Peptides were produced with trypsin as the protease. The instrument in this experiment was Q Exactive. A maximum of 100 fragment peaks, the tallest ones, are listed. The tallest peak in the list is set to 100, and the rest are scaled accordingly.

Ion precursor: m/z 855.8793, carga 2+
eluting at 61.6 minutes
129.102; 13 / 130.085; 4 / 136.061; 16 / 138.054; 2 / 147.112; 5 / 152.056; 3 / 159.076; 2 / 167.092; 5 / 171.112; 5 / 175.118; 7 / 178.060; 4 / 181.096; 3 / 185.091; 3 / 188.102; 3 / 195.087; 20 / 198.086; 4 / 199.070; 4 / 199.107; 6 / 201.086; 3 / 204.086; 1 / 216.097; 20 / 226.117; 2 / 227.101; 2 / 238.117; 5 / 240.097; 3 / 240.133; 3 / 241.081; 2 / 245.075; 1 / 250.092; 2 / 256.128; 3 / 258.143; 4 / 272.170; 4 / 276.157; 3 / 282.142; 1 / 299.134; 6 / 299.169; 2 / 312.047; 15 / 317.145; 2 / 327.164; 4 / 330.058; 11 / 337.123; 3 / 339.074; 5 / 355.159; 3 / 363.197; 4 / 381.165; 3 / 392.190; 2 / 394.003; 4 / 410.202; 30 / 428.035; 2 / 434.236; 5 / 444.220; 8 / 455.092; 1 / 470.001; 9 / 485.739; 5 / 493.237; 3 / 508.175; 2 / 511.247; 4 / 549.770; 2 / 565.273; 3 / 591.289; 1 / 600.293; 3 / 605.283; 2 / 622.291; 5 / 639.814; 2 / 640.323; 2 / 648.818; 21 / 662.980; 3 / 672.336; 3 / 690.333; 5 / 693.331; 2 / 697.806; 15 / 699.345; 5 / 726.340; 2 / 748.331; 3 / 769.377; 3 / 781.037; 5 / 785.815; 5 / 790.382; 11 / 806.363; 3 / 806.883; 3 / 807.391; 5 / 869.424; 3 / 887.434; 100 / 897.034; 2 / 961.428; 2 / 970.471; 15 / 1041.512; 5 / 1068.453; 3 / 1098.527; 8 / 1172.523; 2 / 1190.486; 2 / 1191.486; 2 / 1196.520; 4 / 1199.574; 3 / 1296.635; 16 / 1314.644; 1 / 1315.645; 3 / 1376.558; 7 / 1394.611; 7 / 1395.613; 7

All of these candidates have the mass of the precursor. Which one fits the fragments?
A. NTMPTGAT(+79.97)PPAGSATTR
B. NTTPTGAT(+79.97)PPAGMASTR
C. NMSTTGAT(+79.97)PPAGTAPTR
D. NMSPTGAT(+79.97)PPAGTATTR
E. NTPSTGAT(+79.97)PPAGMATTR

NTTPTGAT(+79.97)PPAGMASTR (B). Per candidate, the matched b and y ions number 3 for A, 15 for B, 2 for C, 1 for D and 3 for E.

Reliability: secure, 99%
Fragment ions:
159.076 TG internal
171.112 TP-28 internal
175.118 y(1)
181.096 TP-18 internal
188.102 a(2)
198.086 b(2)-18
199.070 b(2)-17
199.107 TP internal
216.097 b(2)
226.117 PAG internal
238.117 PTG-18 internal
256.128 PTG internal
299.134 b(3)-18
317.145 b(3)
327.164 PTGA internal
363.197 y(3)
434.236 y(4)
444.220 y(9)(2+)
485.739 y(10)-98(2+)
508.175 PTGAT(+79.97) internal
549.770 y(12)-98(2+)
565.273 y(5)
600.293 y(13)-98(2+)
622.291 y(6)
648.818 y(14)-98(2+)
693.331 y(7)
697.806 y(14)(2+)
699.345 y(15)-98(2+)
726.340 b(8)-98
748.331 y(15)(2+)
790.382 y(8)
806.883 precursor-98(2+)
869.424 y(9)-18
887.434 y(9)
970.471 y(10)-98
1041.512 y(11)-98
1068.453 y(10)
1098.527 y(12)-98
1199.574 y(13)-98
1296.635 y(14)-98
1394.611 y(14)
1395.613 y(14) M+1